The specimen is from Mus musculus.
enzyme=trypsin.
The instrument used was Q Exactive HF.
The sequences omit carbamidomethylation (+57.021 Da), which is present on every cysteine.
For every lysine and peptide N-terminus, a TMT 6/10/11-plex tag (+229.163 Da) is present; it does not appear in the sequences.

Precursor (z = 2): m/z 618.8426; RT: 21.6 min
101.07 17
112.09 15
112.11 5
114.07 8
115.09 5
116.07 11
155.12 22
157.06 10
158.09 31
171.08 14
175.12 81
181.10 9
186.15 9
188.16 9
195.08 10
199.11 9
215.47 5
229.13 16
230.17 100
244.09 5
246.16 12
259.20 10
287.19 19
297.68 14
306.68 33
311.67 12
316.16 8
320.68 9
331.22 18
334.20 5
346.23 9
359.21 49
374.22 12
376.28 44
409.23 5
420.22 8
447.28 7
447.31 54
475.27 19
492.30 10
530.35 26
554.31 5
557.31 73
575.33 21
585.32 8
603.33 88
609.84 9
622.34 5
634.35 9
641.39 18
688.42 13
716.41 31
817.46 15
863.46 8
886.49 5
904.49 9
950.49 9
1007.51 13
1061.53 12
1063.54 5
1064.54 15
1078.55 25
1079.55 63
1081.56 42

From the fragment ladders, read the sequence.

The precursor ion at m/z 618.8426 carries charge 2+, so its neutral mass is 1235.671 Da.

y series, read from the C-terminus, beginning at water plus a proton (19.018):
y1 175.12: +156.10 = R
y2 246.16: +71.04 = A
y4 420.22: +174.06 = possibly S + S
y6 634.35: +214.13 = a mass that would fit L/I + T
y8 863.46: +229.11 = a mass that would fit Q + T
y9 950.49: +87.03 = S
Last y ion to whole peptide (MH+): 286.19 = G with the terminal +229.16

b series from the N-terminal end, starting value H+ (1.007):
b1 287.19: +286.18 = G with the terminal +229.16
b2 374.22: +87.03 = S
b3 475.27: +101.05 = T
b4 603.33: +128.06 = Q
b5 716.41: +113.08 = L/I
b6 817.46: +101.05 = T
b7 904.49: +87.03 = S
Taking water and the last b ion from MH+ leaves 314.18 = residues not identified by this step

Across the two ladders, b 904.49 to the complement of y 246.16: 87.04 = S

Calculated mass 1235.667 Da; matched peptide GSTQLTSSAR. The masses do not tell L from I, so that choice is not read from the ladders.

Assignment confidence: high, 99%
Ions assigned:
101.07 → imm. Q
112.09 → imm. R-NH3
158.09 → y1-NH3
175.12 → y1
229.13 → y2-NH3
230.17 → tag ion
246.16 → y2
259.20 → a1
287.19 → b1
316.16 → y3-NH3
346.23 → a2
374.22 → b2
420.22 → y4
447.28 → a3
475.27 → b3
575.33 → a4
585.32 → b4-H2O
603.33 → b4
609.84 → precursor-H2O^2
634.35 → y6
688.42 → a5
716.41 → b5
817.46 → b6
863.46 → y8
886.49 → b7-H2O
904.49 → b7
950.49 → y9